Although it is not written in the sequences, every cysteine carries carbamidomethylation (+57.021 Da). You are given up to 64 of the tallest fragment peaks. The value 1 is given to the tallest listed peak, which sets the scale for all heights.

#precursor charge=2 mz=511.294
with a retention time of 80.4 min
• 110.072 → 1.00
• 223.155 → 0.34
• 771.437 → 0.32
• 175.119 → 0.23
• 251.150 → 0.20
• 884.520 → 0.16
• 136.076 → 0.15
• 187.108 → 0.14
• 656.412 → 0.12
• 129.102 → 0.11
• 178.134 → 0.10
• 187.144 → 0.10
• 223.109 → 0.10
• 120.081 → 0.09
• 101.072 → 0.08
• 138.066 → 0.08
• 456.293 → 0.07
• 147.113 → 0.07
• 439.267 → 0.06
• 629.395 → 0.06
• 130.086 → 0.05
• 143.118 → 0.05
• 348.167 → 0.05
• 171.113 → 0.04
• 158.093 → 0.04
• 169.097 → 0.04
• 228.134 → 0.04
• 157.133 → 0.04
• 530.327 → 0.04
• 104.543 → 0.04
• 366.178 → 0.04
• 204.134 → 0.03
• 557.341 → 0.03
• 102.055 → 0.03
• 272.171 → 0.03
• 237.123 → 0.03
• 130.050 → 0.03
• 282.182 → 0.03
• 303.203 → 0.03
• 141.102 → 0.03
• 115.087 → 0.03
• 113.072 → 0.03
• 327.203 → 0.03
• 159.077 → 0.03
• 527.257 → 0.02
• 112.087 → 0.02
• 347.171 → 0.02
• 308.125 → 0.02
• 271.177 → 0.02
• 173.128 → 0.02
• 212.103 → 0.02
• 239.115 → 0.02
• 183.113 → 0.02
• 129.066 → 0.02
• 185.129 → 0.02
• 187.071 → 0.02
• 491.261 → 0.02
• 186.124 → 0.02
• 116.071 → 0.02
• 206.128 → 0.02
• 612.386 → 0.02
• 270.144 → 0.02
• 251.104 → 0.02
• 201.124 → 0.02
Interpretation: HLDVTPAIR (fairly high)
Modified residues: none; Calculated mass: 1020.5716 Da; Bond coverage: 6 of 8; Protein: Ribosome hibernation promoting factor (raiA, A0ABR4RQ77); Position in protein: 9-17; Residues the ladder does not order: P6-I8
Explained peaks: imm. H (110.072), imm. R-17 (112.087), int PA-28 (141.102), int AI-28 (157.133), y1-17 (158.093), int PA (169.097), int VT-28 (173.128), y1 (175.119), int VT-18 (183.113), int AI (185.129), int VT (201.124), a2 (223.155), b2 (251.150), int TPA (270.144), y2-17 (271.177), int PAI (282.182), b3-18 (348.167), b3 (366.178), y4-17 (439.267), y4 (456.293), y5 (557.341), y6 (656.412), y7 (771.437), y8 (884.520)

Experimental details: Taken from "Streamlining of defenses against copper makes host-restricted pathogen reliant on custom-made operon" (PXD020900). Source organism: Bordetella bronchiseptica. Digest: trypsin. The instrument used was Q Exactive.